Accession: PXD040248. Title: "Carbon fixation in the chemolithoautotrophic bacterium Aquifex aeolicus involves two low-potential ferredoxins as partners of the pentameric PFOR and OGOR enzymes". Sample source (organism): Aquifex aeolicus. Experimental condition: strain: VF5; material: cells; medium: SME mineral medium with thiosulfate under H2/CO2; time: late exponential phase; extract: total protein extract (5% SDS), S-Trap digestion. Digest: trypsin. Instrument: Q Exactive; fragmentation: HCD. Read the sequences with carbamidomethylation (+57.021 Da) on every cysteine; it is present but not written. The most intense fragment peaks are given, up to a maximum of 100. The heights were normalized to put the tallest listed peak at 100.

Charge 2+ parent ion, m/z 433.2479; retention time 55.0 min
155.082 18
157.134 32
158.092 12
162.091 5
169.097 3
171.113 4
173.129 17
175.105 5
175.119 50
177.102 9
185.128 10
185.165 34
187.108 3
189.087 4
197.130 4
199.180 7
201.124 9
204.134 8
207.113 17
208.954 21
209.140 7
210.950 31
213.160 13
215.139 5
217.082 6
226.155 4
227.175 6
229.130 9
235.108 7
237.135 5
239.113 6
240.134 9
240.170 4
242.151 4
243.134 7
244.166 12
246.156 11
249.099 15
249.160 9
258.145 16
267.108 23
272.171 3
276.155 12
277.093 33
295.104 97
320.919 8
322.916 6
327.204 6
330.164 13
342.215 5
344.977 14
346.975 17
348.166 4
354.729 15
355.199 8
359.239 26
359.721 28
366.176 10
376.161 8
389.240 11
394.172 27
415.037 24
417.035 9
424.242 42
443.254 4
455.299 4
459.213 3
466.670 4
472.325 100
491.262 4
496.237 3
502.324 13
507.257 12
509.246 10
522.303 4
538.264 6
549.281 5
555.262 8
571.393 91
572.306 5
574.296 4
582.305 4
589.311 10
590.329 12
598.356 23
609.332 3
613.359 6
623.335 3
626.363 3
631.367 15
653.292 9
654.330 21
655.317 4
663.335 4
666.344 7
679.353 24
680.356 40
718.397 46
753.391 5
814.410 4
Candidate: (+27.99)-EHVLLAR, probability 85%
Formula: C38H64N12O11
Error: -0.6 ppm
Bonds covered: 6 of 6
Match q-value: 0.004
Source protein: Elongation factor Tu (tufA, O66429)
Location: 122-128
Protein's organism: Aquifex aeolicus
Measured neutral mass: 864.481 Da
Ion assignments: y4 472.33; b2 295.10; y5 571.39; y1 175.12; p-H2O²⁺ 424.24; int(VL-CO) 185.17; b2-H2O 277.09; int(LA-CO) 157.13; b3 394.17; y3 359.24; a2 267.11; y6²⁺ 354.73; int(VL) 213.16; b4 507.26; y1-NH3 158.09; y2 246.16; int(LA) 185.13; a3 366.18; y2-NH3 229.13; b3-H2O 376.16; int(LL-CO) 199.18; int(HV-CO) 209.14; int(LL) 227.18; y3-NH3 342.22; int(HV) 237.14; y4-NH3 455.30